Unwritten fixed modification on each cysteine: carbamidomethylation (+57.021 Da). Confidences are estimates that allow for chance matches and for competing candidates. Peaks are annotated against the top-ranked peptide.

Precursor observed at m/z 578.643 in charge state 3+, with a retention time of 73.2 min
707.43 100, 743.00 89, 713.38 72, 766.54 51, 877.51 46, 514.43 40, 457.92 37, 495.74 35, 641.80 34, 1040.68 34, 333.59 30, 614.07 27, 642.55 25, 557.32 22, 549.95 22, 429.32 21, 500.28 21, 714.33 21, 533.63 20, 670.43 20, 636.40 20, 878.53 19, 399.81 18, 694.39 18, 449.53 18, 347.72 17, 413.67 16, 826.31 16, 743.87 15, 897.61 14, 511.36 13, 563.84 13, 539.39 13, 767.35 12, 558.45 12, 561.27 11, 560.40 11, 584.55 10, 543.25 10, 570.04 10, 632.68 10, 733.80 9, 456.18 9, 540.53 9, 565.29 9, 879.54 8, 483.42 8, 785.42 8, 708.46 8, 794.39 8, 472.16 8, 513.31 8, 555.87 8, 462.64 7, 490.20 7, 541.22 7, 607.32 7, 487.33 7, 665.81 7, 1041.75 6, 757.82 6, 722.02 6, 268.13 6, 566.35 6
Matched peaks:
mz,ion
347.72,b6(2+)
429.32,b7(2+)
456.18,b4
457.92,b8(2+)
514.43,b9(2+)
539.39,b5-H2O
549.95,b10(2+)
557.32,b5
565.29,y5
614.07,b12(2+)
636.40,y6
670.43,b13(2+)
694.39,b6
707.43,y7
708.46,y7 M+1
785.42,b15-H2O(2+)
794.39,b15(2+)
877.51,y9
878.53,y9 M+1
1040.68,y10
1041.75,y10 M+1
Possible sequences:
* RANNTHYGLAAGIFTK (prob. 99%)
Modifications: none; Molecular formula: C77H120N24O22; From protein: aldehyde dehydrogenase (NAD(+)) (ALDH1A1, A0A8C0RUB5); Location: 420-435; Species: Canis lupus

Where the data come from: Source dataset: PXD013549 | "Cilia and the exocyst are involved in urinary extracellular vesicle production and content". The analysed material came from Canis lupus familiaris. Sample details: strain: MDCK; material: extracellular vesicles from conditioned medium; medium: MEM with 5% exosome-depleted FBS; extract: ultracentrifugation pellet, tryptic digest. Proteins were cut into peptides with trypsin. The instrument was LTQ Orbitrap Elite. Fragment masses are of low resolution, good to about 0.5 m/z.